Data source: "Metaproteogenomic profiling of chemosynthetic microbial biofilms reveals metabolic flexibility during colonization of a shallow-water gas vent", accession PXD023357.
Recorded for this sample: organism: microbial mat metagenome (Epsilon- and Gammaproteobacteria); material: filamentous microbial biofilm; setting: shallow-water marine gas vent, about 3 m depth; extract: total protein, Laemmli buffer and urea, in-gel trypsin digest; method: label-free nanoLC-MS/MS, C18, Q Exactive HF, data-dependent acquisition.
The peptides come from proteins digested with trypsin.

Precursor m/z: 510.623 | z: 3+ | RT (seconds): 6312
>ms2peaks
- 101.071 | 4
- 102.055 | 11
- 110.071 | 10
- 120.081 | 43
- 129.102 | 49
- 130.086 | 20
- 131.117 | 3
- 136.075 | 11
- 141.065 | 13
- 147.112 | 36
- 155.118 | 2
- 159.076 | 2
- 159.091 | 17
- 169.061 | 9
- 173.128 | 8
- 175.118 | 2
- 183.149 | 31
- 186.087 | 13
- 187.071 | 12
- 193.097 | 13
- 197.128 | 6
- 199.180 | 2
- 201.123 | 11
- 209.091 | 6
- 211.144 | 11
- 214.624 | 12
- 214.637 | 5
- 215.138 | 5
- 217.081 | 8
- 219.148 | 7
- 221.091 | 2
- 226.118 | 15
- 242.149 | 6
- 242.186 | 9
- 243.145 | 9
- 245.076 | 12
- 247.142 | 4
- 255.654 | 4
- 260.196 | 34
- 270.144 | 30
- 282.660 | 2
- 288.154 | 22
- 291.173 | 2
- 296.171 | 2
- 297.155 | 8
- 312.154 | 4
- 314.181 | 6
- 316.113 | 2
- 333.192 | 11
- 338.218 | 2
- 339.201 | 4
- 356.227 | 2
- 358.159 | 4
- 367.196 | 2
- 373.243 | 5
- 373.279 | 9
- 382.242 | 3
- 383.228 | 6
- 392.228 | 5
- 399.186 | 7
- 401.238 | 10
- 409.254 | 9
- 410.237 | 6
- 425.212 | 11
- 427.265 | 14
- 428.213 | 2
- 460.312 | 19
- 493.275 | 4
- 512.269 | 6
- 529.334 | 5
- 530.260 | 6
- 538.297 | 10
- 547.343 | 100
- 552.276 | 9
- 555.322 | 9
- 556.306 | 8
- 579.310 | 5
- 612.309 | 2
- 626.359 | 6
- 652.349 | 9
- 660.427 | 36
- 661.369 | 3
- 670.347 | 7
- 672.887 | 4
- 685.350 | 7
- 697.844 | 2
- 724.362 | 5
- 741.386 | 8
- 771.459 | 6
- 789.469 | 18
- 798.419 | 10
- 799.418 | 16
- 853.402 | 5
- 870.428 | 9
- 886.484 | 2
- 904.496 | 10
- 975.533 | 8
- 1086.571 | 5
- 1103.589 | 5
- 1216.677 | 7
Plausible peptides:
1. ANKLQADEISSIIK 99%
Modifications: none
Molecular formula: C66H116N18O23
Calculated monoisotopic mass: 1528.8461 Da
Explained intensity: 63%
Observed mass: 1528.847 Da
Ions assigned: {"imm. Q": 101.071, "imm. E": 102.055, "y1-H2O": 129.102, "y1-NH3": 130.086, "y1": 147.112, "int AD-CO": 159.076, "b2-NH3": 169.061, "int IS-CO": 173.128, "b2": 186.087, "int AD": 187.071, "int IS": 201.123, "int DE-CO": 217.081, "int LQ": 242.149, "y2-H2O": 242.186, "int NK": 243.145, "int DE": 245.076, "y2": 260.196, "int ISS-H2O": 270.144, "int ISS": 288.154, "b3-H2O": 296.171, "b3-NH3": 297.155, "b3": 314.181, "int ADE": 316.113, "int NKL": 356.227, "int DEI": 358.159, "y3": 373.279, "int ISSI": 401.238, "b4-H2O": 409.254, "b4-NH3": 410.237, "b4": 427.265, "int LQAD": 428.213, "y4": 460.312, "y5-H2O": 529.334, "b5-NH3": 538.297, "y5": 547.343, "b5": 555.322, "b6": 626.359, "y6": 660.427, "y12^2+": 672.887, "b7-NH3": 724.362, "b7": 741.386, "y7-H2O": 771.459, "y7": 789.469, "b8-NH3": 853.402, "b8": 870.428, "y8-H2O": 886.484, "y8": 904.496, "y9": 975.533, "y10-NH3": 1086.571, "y10": 1103.589, "y11": 1216.677}